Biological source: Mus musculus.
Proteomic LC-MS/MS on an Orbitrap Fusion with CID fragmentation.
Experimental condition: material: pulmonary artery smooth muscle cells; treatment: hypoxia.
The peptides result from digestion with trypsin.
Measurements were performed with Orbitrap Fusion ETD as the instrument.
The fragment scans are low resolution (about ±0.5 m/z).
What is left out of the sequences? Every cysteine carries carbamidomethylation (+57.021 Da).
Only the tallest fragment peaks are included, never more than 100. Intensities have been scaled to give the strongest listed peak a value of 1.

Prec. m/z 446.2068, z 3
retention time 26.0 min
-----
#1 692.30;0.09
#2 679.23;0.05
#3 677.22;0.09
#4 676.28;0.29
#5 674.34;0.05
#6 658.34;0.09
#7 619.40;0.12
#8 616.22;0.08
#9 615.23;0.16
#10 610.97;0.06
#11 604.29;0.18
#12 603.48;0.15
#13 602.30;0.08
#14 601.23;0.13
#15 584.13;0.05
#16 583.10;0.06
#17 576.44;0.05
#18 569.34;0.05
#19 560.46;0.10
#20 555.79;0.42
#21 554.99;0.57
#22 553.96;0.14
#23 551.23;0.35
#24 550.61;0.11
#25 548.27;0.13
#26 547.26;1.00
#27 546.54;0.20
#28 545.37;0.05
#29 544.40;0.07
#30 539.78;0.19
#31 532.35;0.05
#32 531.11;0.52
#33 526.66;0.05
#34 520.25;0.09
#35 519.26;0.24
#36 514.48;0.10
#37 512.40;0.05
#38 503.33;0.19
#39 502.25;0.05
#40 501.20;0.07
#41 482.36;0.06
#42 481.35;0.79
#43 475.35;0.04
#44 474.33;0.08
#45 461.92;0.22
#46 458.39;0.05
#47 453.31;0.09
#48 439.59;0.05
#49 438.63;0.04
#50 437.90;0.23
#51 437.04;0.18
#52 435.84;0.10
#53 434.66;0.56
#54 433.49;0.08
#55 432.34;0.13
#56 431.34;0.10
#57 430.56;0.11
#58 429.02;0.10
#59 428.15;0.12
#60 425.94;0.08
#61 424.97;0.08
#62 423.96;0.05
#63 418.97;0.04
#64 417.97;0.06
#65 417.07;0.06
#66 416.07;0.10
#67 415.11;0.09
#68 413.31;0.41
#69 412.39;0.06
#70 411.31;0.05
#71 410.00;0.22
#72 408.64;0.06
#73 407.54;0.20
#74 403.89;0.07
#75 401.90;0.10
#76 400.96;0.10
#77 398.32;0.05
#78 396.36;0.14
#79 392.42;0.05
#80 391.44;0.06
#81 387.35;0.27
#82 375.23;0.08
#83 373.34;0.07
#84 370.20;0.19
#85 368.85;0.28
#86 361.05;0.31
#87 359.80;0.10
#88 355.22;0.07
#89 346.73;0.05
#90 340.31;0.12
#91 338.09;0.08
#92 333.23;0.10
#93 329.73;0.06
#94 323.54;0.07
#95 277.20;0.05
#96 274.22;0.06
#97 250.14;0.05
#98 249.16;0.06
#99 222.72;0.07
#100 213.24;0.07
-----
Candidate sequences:
1. AQNTWGCGSSLR (90%)
Modified residues: only the fixed ones; Elemental formula: C54H85N19O19S; Mass error: -0.3 ppm; Explained intensity: 10%; Bond coverage: 5 of 11; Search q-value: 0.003; From protein: Prelamin-A/C (Lmna, P48678); Residues: 516-527; Observed mass: 1335.599 Da
Assignments:
340.31: y(6)++
368.85: y(7)++
375.23: y(3)
415.11: b(4)
461.92: y(8)++
519.26: y(5)
520.25: y(5) isotope
601.23: b(5)
658.34: b(6)
679.23: y(6)